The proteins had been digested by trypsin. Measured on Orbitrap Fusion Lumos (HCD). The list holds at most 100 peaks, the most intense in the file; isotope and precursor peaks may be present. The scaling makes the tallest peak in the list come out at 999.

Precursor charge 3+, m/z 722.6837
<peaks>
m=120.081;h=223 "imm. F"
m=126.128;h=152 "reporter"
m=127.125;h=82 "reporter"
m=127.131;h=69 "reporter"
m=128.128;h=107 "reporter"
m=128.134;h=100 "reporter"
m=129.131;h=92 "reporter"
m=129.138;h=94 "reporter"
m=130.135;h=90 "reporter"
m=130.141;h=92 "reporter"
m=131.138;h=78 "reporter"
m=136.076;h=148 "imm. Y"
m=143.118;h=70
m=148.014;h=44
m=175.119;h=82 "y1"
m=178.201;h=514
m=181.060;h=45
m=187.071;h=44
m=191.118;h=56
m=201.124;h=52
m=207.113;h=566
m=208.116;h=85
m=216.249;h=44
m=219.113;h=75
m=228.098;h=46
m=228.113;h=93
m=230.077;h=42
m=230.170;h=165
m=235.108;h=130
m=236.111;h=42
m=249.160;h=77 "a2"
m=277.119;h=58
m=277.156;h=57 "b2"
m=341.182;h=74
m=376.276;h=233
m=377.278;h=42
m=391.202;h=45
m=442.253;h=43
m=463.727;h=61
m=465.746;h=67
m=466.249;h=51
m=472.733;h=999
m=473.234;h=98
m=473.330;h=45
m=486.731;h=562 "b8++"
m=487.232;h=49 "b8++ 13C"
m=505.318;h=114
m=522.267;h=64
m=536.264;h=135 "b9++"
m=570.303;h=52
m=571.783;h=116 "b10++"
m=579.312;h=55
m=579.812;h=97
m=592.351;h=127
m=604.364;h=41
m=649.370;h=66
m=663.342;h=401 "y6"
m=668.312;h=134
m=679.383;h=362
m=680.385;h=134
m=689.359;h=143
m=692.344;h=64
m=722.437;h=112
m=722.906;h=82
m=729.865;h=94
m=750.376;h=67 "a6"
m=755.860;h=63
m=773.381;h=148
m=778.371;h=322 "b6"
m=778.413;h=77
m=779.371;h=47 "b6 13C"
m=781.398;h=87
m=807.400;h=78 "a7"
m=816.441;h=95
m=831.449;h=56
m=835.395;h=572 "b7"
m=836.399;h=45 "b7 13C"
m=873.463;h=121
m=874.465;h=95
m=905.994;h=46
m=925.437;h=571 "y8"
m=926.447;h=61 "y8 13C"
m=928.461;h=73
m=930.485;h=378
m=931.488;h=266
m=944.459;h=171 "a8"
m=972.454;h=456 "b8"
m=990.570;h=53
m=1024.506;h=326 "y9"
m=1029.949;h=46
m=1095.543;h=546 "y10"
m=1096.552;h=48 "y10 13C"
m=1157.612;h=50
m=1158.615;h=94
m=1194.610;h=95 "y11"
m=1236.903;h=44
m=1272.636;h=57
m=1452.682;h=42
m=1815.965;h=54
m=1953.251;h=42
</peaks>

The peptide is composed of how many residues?
19 amino acid residues.

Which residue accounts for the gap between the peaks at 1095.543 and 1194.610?
The difference is 99.067, which corresponds to valine (V), residue mass 99.068.

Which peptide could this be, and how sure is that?
1. YLSREEGHVAVFDATNTTR | 90%

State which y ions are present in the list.
y1, y6, y8, y9, y10 and y11.

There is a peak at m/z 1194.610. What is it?
Peak at m/z 1194.610, assigned y11: the last 11 residues (VAVFDATNTTR), charge 1+.